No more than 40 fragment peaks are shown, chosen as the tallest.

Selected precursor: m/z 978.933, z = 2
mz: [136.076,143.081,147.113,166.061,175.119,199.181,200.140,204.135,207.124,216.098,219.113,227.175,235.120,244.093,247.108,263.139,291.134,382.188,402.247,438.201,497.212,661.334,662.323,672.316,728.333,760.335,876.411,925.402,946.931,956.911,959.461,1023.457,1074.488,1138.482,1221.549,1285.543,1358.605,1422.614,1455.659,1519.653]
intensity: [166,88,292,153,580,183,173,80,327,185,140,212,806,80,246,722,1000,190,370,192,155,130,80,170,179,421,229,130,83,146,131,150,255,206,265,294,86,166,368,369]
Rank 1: [Delta:H(2)C(2)]-TYFPHFDM[Oxidation]SQGSDQVR
Estimated confidence: very likely, 85%
PTMs: an acetaldehyde adduct on the N-terminus and oxidation on M8
Bond coverage: 10 of 15
Species: Taeniopygia guttata
Marked peaks: imm Y (136.08), y1 (175.12), internal-PH-CO (207.12), internal-SQ (216.10), internal-PH (235.12), internal-DQ (244.09), a2 (263.14), b2 (291.13), internal-FPH (382.19), y3 (402.25), b3 (438.20), internal-PHFD (497.21), y6 (661.33), b5 (672.32), y13-CH4SO++ (728.33), y13++ (760.34), y8 (876.41), precursor-CH4SO++ (946.93), y9-CH4SO (959.46), y9 (1023.46), y10-CH4SO (1074.49), y10 (1138.48), y11-CH4SO (1221.55), y11 (1285.54), y12-CH4SO (1358.61), y12 (1422.61), y13-CH4SO (1455.66), y13 (1519.65)

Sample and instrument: The sample was obtained from Taeniopygia guttata. Gonads dounced in RIPA buffer, 150 µg protein run on NuPAGE gel, 4 molecular-weight fractions per sample, in-gel trypsin digestion, StageTip desalting; EASY-nLC 1200 C18 215-min gradient, Q Exactive HF Top20 DDA, MaxQuant LFQ. Experimental condition: run type: fraction series; extract: RIPA buffer protein extract, SDS-PAGE in-gel tryptic digest. The protease here was trypsin. Peptide fragmentation: HCD.